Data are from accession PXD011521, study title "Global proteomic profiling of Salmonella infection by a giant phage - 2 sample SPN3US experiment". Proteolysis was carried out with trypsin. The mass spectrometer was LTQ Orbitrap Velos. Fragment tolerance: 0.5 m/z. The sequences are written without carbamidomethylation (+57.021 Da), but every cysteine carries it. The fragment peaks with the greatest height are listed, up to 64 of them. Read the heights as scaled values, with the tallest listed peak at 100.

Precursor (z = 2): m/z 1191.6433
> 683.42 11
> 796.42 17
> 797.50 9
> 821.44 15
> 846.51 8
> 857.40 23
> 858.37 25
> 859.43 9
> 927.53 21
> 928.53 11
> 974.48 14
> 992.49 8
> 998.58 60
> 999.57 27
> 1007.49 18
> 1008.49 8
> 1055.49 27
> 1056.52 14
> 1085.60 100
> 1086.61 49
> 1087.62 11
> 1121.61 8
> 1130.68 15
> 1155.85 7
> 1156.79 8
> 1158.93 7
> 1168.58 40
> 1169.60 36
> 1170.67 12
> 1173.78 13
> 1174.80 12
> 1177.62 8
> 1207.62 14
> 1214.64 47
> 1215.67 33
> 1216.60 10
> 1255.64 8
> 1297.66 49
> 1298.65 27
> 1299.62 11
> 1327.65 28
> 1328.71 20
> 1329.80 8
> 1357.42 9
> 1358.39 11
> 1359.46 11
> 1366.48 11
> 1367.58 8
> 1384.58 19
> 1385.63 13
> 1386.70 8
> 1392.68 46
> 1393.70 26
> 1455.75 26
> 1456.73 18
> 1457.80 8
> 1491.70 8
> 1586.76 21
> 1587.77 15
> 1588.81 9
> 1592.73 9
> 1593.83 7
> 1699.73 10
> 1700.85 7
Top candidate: IAQADALLMQLESPLESVLAAAK
How sure: fairly high, 90%
Formula: C105H180N26O34S
Precursor mass error: -6.5 ppm
Share of listed intensity explained: 61%
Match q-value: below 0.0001
Observed mass: 2381.272 Da
Order not fixed by the main ion series: I1-L7, P14-K23
Annotated peaks:
> 683.42 11 [b7]
> 796.42 17 [b8]
> 797.50 9 [b8 isotope]
> 821.44 15 [n/a]
> 846.51 8 [n/a]
> 857.40 23 [n/a]
> 858.37 25 [n/a]
> 859.43 9 [n/a]
> 927.53 21 [b9]
> 928.53 11 [b9 isotope]
> 974.48 14 [n/a]
> 992.49 8 [n/a]
> 998.58 60 [y10]
> 999.57 27 [y10 isotope]
> 1007.49 18 [n/a]
> 1008.49 8 [n/a]
> 1055.49 27 [b10]
> 1056.52 14 [b10 isotope]
> 1085.60 100 [y11]
> 1086.61 49 [y11 isotope]
> 1087.62 11 [n/a]
> 1121.61 8 [n/a]
> 1130.68 15 [n/a]
> 1155.85 7 [n/a]
> 1156.79 8 [n/a]
> 1158.93 7 [n/a]
> 1168.58 40 [b11]
> 1169.60 36 [b11 isotope]
> 1170.67 12 [n/a]
> 1173.78 13 [n/a]
> 1174.80 12 [n/a]
> 1177.62 8 [n/a]
> 1207.62 14 [n/a]
> 1214.64 47 [y12]
> 1215.67 33 [y12 isotope]
> 1216.60 10 [n/a]
> 1255.64 8 [n/a]
> 1297.66 49 [b12]
> 1298.65 27 [b12 isotope]
> 1299.62 11 [n/a]
> 1327.65 28 [y13]
> 1328.71 20 [y13 isotope]
> 1329.80 8 [n/a]
> 1357.42 9 [n/a]
> 1358.39 11 [n/a]
> 1359.46 11 [n/a]
> 1366.48 11 [n/a]
> 1367.58 8 [n/a]
> 1384.58 19 [b13]
> 1385.63 13 [b13 isotope]
> 1386.70 8 [n/a]
> 1392.68 46 [n/a]
> 1393.70 26 [n/a]
> 1455.75 26 [y14]
> 1456.73 18 [y14 isotope]
> 1457.80 8 [n/a]
> 1491.70 8 [n/a]
> 1586.76 21 [y15]
> 1587.77 15 [y15 isotope]
> 1588.81 9 [n/a]
> 1592.73 9 [n/a]
> 1593.83 7 [n/a]
> 1699.73 10 [n/a]
> 1700.85 7 [n/a]